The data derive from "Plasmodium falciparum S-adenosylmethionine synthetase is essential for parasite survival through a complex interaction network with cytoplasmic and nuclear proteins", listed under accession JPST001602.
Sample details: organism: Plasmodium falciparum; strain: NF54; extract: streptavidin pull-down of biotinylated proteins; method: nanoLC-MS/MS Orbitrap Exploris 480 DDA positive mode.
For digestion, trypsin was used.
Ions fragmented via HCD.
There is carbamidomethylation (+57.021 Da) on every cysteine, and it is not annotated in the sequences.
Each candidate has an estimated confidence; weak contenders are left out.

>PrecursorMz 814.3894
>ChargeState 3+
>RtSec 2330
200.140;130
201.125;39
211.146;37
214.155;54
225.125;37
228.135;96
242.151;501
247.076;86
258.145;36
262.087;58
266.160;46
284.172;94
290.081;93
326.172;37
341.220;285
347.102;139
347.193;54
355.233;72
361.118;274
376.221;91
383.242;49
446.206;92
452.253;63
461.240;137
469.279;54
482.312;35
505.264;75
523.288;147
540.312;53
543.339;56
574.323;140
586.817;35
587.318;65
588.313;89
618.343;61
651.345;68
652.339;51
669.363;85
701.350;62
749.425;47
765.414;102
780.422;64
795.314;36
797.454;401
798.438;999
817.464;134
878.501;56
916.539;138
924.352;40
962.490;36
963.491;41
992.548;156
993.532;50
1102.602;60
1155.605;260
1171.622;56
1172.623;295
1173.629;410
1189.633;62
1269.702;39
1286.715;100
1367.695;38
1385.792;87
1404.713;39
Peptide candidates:
1. CEGIGYDELSQSWVSTFVVHK: 99%
Modifications: only the fixed ones | Elemental formula: C109H161N27O35S | Monoisotopic mass: 2440.1369 Da | Explained intensity: 24% | Order not shown by the fragments: C1-E2, I4-E8, S10-Q11, S15-F17, H20-K21
Ions assigned: 284.172 [y2 +HK], 383.242 [y3 +V], 482.312 [y4 +V], 817.464 [y7 +STF], 916.539 [y8 +V], 1102.602 [y9 +W], 1189.633 [y10 +S], 1404.713 [y12 +SQ], 290.081 [b2 +CE], 347.102 [b3 +G], 924.352 [b8], 266.160 [y2-H2O], 1171.622 [y10-H2O], 1172.623 [y10-NH3], 586.817 [y10-NH3++], 262.087 [a2], 1173.629 [y10-NH3 isotope]